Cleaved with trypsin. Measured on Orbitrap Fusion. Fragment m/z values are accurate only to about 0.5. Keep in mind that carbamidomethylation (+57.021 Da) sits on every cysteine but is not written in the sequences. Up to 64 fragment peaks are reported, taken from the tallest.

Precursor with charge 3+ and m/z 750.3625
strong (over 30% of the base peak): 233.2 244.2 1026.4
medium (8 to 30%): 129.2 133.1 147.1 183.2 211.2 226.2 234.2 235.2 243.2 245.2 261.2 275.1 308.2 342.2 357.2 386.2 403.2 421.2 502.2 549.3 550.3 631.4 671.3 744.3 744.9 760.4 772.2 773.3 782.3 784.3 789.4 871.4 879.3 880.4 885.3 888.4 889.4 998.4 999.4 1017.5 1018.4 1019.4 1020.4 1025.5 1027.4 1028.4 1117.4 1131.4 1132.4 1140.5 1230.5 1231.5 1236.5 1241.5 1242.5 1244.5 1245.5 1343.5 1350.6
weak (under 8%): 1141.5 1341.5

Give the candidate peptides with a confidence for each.
LFCNQVFVTDHCEEIIPK, probability 0.99

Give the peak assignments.
ion	m/z
y1-H2O	129.2
y1	147.1
y2-H2O	226.2
a2	233.2
b2-H2O	243.2
y2	244.2
b2	261.2
y3	357.2
b3-H2O	403.2
b3	421.2
y11^2	671.3
y7-NH3	871.4
y7	888.4
y8	1025.5
y9	1140.5
y9 M+1	1141.5
y10	1241.5

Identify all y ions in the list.
y1, y2, y3, y7, y8, y9, y10 and y11.

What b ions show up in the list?
b2 and b3.